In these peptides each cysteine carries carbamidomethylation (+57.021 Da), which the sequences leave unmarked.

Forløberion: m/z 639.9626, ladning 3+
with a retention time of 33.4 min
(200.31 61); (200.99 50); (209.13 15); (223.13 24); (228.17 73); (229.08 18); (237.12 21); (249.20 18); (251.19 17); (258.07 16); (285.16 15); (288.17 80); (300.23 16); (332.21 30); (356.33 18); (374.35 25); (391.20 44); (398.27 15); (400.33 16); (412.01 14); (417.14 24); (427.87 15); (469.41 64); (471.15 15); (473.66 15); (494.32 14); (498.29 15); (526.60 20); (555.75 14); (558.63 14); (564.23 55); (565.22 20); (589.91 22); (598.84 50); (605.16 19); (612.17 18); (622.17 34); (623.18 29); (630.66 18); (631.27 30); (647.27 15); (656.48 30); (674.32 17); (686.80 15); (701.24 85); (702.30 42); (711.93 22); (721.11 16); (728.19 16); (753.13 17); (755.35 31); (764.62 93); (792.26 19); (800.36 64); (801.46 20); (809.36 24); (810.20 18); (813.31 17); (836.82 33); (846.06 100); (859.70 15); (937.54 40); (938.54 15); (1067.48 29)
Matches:
1. NLYSEDSGN(deam)HVHFEIR [probable, 95%]
Monoisotopic mass: 1916.8653 Da | Matched intensity: 53% | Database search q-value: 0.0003 | Protein: Stage II sporulation protein Q (spoIIQ, P71044) | Residues: 193-208 | Organism: Bacillus subtilis | Observed mass: 1916.866 Da
Explained peaks: y3^2 209.13, b2 228.17, y2 288.17, b3 391.20, y3 417.14, y7^2 469.41, y8^2 526.60, y9^2 555.75, y4 564.23, y4 13C 565.22, y10^2 598.84, y11^2 656.48, y5 701.24, y5 13C 702.30, y12^2 721.11, y13^2 764.62, b7-NH3 792.26, y6 800.36, y6 13C 801.46, b7 809.36, y14^2 846.06, y7 937.54, y7 13C 938.54

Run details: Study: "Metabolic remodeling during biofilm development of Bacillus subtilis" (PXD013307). The sample derives from Bacillus subtilis subsp. subtilis NCIB 3610 = ATCC 6051 = DSM 10. Experimental condition: strain: NCIB 3610; material: pellicle biofilm cells; time: 32 h. enzyme=trypsin. The experiment used HCD for fragmentation. Low-resolution MS/MS; allow 0.5 m/z on fragment masses.